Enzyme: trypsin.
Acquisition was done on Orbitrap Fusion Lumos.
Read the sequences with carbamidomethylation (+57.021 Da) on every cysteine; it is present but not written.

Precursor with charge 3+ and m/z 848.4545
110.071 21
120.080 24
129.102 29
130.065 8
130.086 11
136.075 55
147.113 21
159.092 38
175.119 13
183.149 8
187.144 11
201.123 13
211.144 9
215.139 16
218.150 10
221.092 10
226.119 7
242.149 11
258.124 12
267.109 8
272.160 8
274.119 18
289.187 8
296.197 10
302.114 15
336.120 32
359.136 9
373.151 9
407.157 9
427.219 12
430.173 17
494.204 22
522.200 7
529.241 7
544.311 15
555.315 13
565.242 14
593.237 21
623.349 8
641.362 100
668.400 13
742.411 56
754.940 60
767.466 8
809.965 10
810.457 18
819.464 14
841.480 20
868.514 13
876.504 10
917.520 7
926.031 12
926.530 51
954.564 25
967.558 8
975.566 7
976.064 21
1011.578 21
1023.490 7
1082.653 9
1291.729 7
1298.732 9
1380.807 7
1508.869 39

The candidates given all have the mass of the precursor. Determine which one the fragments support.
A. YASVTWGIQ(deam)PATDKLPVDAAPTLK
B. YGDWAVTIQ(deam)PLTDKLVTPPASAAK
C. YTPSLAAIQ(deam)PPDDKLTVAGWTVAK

Candidate B: YGDWAVTIQ(deam)PLTDKLVTPPASAAK.

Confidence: probable
Annotated peaks: 641.362 (y7), 754.940 (y15(2+)), 742.411 (y8), 136.075 (immonium Y), 926.530 (y18(2+)), 1508.869 (y15), 159.092 (immonium W), 336.120 (b3), 129.102 (y1-H2O), 954.564 (y10), 494.204 (a4), 593.237 (b5), 1011.578 (y20(2+)), 976.064 (y19(2+)), 147.113 (y1), 841.480 (y9), 810.457 (y16-H2O(2+)), 274.119 (int DW-CO), 430.173 (int GDWA), 215.139 (int TI), 302.114 (int DW), 544.311 (y6), 819.464 (y16(2+)), 565.242 (a5), 555.315 (int PLTDK), 668.400 (int PLTDKL), 201.123 (y2-NH3), 427.219 (int PLTD), 258.124 (int WA), 130.086 (y1-NH3), 187.144 (int TI-CO), 218.150 (y2), 221.092 (b2), 1082.653 (y11), 359.136 (int GDW), 211.144 (int PL), 1298.732 (y13), 373.151 (int DWA), 289.187 (y3), 183.149 (int PL-CO), 623.349 (y7-H2O), 272.160 (y3-NH3), 967.558 (y19-NH3(2+)), 522.200 (b4), 917.520 (y18-H2O(2+))